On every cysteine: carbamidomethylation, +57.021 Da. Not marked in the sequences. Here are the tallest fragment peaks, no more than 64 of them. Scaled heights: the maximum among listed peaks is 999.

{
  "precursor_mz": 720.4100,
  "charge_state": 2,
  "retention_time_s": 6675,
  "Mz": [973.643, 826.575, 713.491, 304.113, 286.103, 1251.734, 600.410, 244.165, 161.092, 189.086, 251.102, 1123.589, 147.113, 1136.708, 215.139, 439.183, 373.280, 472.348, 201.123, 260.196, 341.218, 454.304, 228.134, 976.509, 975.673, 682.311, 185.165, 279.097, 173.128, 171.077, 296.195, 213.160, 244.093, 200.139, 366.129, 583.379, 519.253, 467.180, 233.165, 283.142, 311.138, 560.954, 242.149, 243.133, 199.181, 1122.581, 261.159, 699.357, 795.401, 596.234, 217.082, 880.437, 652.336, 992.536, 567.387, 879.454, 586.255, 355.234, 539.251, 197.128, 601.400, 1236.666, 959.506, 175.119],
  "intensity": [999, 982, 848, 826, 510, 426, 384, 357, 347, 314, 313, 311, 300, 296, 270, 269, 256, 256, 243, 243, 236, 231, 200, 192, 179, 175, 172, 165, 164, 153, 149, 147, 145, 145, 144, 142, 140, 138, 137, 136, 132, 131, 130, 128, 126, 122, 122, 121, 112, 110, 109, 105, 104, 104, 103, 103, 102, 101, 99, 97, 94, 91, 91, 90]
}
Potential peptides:
- TSDYFLLQVLLK: 99%
Monoisotopic mass: 1438.8072 Da; Error: -1.2 ppm; Intensity explained: 71%; Bonds covered: 10 of 11; Protein match: SUMO-activating enzyme subunit 1 (SAE1, Q9UBE0); Position in protein: 237-248; Species: Homo sapiens; Neutral mass: 1438.805 Da
Identified fragments: 973.64 (y8), 826.58 (y7), 713.49 (y6), 304.11 (b3), 286.10 (b3-H2O), 1251.73 (y10), 600.41 (y5), 161.09 (a2), 189.09 (b2), 251.10 (int DY-CO), 147.11 (y1), 1136.71 (y9), 439.18 (a4), 373.28 (y3), 472.35 (y4), 260.20 (y2), 341.22 (int LQV), 454.30 (int LLQV), 228.13 (int QV), 185.17 (int VL-CO), 279.10 (int DY), 171.08 (b2-H2O), 213.16 (int VL), 200.14 (int QV-CO), 366.13 (int SDY), 583.38 (y5-NH3), 467.18 (b4), 233.17 (int FL-CO), 283.14 (int YF-CO), 311.14 (int YF), 242.15 (int LQ), 261.16 (int FL), 596.23 (b5-H2O), 355.23 (int LLQ), 539.25 (int DYFL)

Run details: Taxon: Homo sapiens. Urea lysis, TCEP/iodoacetamide, Lys-C then trypsin digestion, C18 desalting, hSAX fractionation pooled into 4 fractions; nanoLC C18 50 cm, 220 min gradient, Q Exactive Top10 HCD, label-free quantification. Conditions of this sample: strain: NB4; material: cells; medium: RPMI-1640; method: label-free nanoLC-MS/MS, Q Exactive, Top10 HCD. Method used for fragmentation: HCD.